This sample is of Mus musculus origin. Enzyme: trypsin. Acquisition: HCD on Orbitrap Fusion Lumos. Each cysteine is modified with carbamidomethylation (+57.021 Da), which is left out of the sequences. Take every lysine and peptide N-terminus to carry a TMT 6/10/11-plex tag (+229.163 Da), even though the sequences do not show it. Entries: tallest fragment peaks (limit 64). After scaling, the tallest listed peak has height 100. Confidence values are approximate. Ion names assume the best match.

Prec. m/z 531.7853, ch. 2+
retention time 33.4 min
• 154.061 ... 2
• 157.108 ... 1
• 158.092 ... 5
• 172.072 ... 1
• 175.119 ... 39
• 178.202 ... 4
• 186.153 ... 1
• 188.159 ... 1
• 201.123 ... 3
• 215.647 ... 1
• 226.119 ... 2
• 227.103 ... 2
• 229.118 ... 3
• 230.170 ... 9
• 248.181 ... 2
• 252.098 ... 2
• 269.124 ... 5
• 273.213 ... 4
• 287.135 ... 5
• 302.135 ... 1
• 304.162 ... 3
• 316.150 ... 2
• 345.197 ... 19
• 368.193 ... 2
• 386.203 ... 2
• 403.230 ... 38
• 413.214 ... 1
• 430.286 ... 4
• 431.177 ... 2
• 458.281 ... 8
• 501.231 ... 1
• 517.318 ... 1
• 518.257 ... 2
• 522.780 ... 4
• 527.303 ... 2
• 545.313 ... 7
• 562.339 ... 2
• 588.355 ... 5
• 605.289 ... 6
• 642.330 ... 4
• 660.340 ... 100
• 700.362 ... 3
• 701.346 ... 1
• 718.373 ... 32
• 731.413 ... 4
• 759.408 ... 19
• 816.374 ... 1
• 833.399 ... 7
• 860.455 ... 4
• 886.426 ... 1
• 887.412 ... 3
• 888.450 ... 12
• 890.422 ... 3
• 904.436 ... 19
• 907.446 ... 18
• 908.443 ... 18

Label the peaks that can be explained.
175.119: y1
304.162: y2
403.230: y3
518.257: y4
605.289: y5
718.373: y6
345.197: b1
458.281: b2
545.313: b3
660.340: b4
759.408: b5
888.450: b6
157.108: y1-H2O
158.092: y1-NH3
287.135: y2-NH3
386.203: y3-NH3
501.231: y4-NH3
700.362: y6-H2O
701.346: y6-NH3
527.303: b3-H2O
642.330: b4-H2O
430.286: a2
517.318: a3
731.413: a5
860.455: a6
522.780: precursor-H2O^2+
201.123: int(IS)
229.118: int(VE)
302.135: int(SDV)
316.150: int(ISD)
431.177: int(SDVE)
230.170: whole tag

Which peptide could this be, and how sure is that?
DISDVER
Probability correct: 99%

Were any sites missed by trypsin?
None were missed.

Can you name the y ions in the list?
y1, y2, y3, y4, y5 and y6.

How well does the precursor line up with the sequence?
We calculate m/z 531.7851, so the error is +0.4 ppm.

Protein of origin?
Inorganic pyrophosphatase (Ppa1, Q9D819), residues 171 to 177.